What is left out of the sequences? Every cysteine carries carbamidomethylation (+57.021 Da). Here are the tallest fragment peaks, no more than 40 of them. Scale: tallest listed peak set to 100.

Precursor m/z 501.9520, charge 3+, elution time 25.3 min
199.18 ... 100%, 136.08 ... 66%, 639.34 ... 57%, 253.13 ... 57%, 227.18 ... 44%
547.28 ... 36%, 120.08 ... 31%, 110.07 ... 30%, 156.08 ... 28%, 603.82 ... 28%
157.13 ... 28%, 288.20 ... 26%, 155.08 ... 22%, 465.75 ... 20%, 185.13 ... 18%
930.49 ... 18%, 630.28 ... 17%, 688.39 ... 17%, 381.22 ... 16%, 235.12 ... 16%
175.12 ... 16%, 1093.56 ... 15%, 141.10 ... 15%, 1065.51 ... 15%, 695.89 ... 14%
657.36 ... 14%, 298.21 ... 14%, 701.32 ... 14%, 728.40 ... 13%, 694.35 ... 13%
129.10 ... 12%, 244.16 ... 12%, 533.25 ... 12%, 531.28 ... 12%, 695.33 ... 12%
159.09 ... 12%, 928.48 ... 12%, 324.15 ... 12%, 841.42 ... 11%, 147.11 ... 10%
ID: LLALYNQGHIKPH, probability 0.99
Elemental formula: C70H110N20O17 | Precursor error: -1.1 ppm | Source protein: Synaptic vesicle membrane protein VAT-1 homolog (VAT1, Q99536) | Location: 345-357 | Organism: Homo sapiens | Measured neutral mass: 1502.834 Da | Order not fixed by the main ion series: N6-I10
Assigned peaks:
199.18 ... 100% (a2), 136.08 ... 66% (Imm-Y), 639.34 ... 57% (y11 2+), 253.13 ... 57% (y2), 227.18 ... 44% (b2)
547.28 ... 36% (y9 2+), 120.08 ... 31% (unassigned), 110.07 ... 30% (Imm-H), 156.08 ... 28% (y1), 603.82 ... 28% (y10 2+)
157.13 ... 28% (internal-LA-CO), 288.20 ... 26% (unassigned), 155.08 ... 22% (unassigned), 465.75 ... 20% (y8 2+), 185.13 ... 18% (internal-LA)
930.49 ... 18% (y8), 630.28 ... 17% (unassigned), 688.39 ... 17% (unassigned), 381.22 ... 16% (y3), 235.12 ... 16% (y2-H2O)
175.12 ... 16% (unassigned), 1093.56 ... 15% (y9), 141.10 ... 15% (unassigned), 1065.51 ... 15% (unassigned), 695.89 ... 14% (y12 2+)
657.36 ... 14% (unassigned), 298.21 ... 14% (b3), 701.32 ... 14% (unassigned), 728.40 ... 13% (unassigned), 694.35 ... 13% (unassigned)
129.10 ... 12% (unassigned), 244.16 ... 12% (unassigned), 533.25 ... 12% (unassigned), 531.28 ... 12% (unassigned), 695.33 ... 12% (unassigned)
159.09 ... 12% (unassigned), 928.48 ... 12% (unassigned), 324.15 ... 12% (unassigned), 841.42 ... 11% (unassigned), 147.11 ... 10% (unassigned)

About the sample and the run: Species: Homo sapiens. Fragmentation: HCD.